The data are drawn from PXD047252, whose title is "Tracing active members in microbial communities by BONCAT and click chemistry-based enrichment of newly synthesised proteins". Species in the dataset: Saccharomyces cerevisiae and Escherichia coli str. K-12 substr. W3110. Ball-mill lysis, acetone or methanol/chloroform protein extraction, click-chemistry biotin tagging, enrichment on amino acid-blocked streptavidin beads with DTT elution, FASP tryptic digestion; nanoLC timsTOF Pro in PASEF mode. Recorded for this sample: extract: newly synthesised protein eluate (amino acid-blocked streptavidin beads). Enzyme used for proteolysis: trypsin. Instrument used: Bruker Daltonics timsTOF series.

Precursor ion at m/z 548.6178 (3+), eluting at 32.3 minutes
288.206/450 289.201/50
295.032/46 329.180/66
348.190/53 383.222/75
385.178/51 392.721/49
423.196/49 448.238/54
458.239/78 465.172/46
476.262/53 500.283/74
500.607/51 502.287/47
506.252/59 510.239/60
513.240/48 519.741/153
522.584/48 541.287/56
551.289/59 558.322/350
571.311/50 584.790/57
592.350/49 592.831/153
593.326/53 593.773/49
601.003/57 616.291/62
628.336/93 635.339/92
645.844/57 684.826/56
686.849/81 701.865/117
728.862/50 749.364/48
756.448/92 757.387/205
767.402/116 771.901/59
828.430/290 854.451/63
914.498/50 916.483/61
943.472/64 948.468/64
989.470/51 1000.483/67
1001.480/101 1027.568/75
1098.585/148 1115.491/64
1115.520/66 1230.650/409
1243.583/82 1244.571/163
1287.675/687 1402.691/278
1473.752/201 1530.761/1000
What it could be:
#1 LGADGN[Deamidated]ALFRQPDLR (0.95)
Formula: C71H114N22O23
Theoretical neutral mass: 1642.8427 Da
Precursor error: -6.8 ppm
Matched intensity: 58%
Bond coverage: 10 of 14
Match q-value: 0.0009
From protein: Succinate--CoA ligase [ADP-forming] subunit beta (sucC, P0A838)
Location: 216-230
Residues the ladder does not order: A7-F9, P12-D13, L14-R15
Ion assignments:
y14 1530.761
y11 1287.675
y2 288.206
y10 1230.650
y9 2+ 558.322
y12 1402.691
y14-NH3 2+ 757.387
y13 1473.752
y9-NH3 1098.585
y12 2+ 701.865
y6-NH3 767.402
y5 628.336
y11-H2O 2+ 635.339
y8-NH3 1027.568
y4 500.283
y13-NH3 2+ 728.862
y7-NH3 914.498
y6 2+ 392.721